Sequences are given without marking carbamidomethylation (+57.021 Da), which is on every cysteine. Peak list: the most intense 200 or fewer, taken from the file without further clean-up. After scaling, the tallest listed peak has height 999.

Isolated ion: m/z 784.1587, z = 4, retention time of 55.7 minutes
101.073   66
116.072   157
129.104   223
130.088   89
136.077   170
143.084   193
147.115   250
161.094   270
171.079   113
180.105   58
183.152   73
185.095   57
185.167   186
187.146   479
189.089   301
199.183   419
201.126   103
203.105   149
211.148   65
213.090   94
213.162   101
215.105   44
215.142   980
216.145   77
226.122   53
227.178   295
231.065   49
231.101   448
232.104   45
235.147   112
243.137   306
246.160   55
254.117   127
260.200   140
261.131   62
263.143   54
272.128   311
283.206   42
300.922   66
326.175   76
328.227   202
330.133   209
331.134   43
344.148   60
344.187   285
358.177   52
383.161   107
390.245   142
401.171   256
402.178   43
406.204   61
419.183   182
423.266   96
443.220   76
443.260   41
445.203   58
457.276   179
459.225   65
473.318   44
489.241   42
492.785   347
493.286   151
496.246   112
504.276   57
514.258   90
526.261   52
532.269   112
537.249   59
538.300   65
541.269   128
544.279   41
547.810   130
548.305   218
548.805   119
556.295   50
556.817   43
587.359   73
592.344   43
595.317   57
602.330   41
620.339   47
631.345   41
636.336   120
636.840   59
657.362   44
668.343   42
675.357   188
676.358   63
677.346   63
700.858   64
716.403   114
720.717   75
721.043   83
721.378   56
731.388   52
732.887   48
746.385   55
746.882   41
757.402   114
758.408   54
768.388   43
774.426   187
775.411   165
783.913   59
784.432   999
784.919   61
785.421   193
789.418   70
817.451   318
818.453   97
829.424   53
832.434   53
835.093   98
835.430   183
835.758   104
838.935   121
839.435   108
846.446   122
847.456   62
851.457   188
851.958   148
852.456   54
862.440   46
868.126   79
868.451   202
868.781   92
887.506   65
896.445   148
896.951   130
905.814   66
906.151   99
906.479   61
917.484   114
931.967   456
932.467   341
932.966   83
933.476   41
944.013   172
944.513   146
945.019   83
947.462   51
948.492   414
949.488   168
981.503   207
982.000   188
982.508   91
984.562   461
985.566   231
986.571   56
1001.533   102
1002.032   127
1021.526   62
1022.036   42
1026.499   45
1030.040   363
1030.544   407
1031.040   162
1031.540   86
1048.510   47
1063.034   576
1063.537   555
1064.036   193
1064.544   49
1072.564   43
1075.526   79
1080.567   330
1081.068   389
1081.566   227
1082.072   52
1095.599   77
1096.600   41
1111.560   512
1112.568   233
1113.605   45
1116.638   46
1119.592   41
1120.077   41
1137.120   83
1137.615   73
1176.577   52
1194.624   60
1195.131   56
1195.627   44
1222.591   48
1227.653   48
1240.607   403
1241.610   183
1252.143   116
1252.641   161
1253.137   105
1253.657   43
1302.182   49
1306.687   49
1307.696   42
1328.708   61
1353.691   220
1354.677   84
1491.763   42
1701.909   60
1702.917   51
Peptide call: STTELVDDLTGN[Deamidated]GKPLYTDQPIVHDYLK (98%)
Modifications: deamidation on N12
Chemical formula: C139H217N33O49
Mass error: +17.7 ppm
Matched intensity: 41%
Bond coverage: 23 of 27
From protein: Alpha,alpha-phosphotrehalase (treC, A0AAW9K4P6)
Protein's organism: Carnobacterium maltaromaticum
Order not shown by the fragments: S1-T2, T3-E4, G13-K14, P15-L16
Fragment assignments: {"101.073": "Q immonium", "129.104": "y1-H2O", "130.088": "y1-NH3", "136.077": "Y immonium", "147.115": "y1", "161.094": "a2", "171.079": "b2-H2O", "189.089": "b2", "260.200": "y2", "272.128": "b3-H2O", "326.175": "int. TEL-H2O", "330.133": "int. VDD", "331.134": "int. VDD isotope", "344.148": "int. DDL", "344.187": "int. TEL", "358.177": "int. GN[Deamidated]GK", "401.171": "b4-H2O", "402.178": "b4-H2O isotope", "419.183": "b4", "423.266": "y3", "443.220": "int. LVDD", "492.785": "y8²⁺", "493.286": "y8²⁺ isotope", "504.276": "a5", "514.258": "b5-H2O", "532.269": "b5", "538.300": "y4", "547.810": "y9-H2O²⁺", "548.305": "y9-NH3²⁺", "548.805": "y9-NH3²⁺ isotope", "556.817": "y9²⁺", "631.345": "b6", "675.357": "y5", "676.358": "y5 isotope", "720.717": "y19³⁺", "746.385": "y12²⁺", "746.882": "y12²⁺ isotope", "757.402": "y6-NH3", "758.408": "y6-NH3 isotope", "774.426": "y6", "835.093": "y22³⁺", "835.430": "y22³⁺ isotope", "835.758": "y22³⁺ 2nd isotope", "851.457": "y14²⁺", "851.958": "y14²⁺ isotope", "852.456": "y14²⁺ 2nd isotope", "868.126": "y23³⁺", "887.506": "y7", "905.814": "y24³⁺", "906.151": "y24³⁺ isotope", "906.479": "y24³⁺ 2nd isotope", "944.013": "y16²⁺", "944.513": "y16²⁺ isotope", "945.019": "y16²⁺ 2nd isotope", "984.562": "y8", "985.566": "y8 isotope", "986.571": "y8 2nd isotope", "1001.533": "y17²⁺", "1002.032": "y17²⁺ isotope", "1021.526": "y18-NH3²⁺", "1022.036": "y18-NH3²⁺ isotope", "1030.040": "y18²⁺", "1030.544": "y18²⁺ isotope", "1031.040": "y18²⁺ 2nd isotope", "1031.540": "y18²⁺ 3rd isotope", "1075.526": "b10", "1080.567": "y19²⁺", "1081.068": "y19²⁺ isotope", "1081.566": "y19²⁺ 2nd isotope", "1082.072": "y19²⁺ 3rd isotope", "1095.599": "y9-NH3", "1096.600": "y9-NH3 isotope", "1137.120": "y20²⁺", "1137.615": "y20²⁺ isotope", "1194.624": "y21²⁺", "1195.131": "y21²⁺ isotope", "1195.627": "y21²⁺ 2nd isotope", "1227.653": "y10", "1252.143": "y22²⁺", "1252.641": "y22²⁺ isotope", "1253.137": "y22²⁺ 2nd isotope", "1328.708": "y11", "1491.763": "y12", "1701.909": "y14", "1702.917": "y14 isotope"}

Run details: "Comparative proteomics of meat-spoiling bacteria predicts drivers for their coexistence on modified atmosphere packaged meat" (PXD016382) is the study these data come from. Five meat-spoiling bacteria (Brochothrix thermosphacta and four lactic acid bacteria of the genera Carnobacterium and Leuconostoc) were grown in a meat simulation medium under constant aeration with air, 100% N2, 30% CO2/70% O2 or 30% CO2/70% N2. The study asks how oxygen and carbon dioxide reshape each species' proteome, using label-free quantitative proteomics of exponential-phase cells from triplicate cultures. Recorded for this sample: material: bacterial cells; medium: meat simulation medium; time: exponential growth phase. Protease for the digest: trypsin. Acquisition: HCD on Q Exactive HF-X.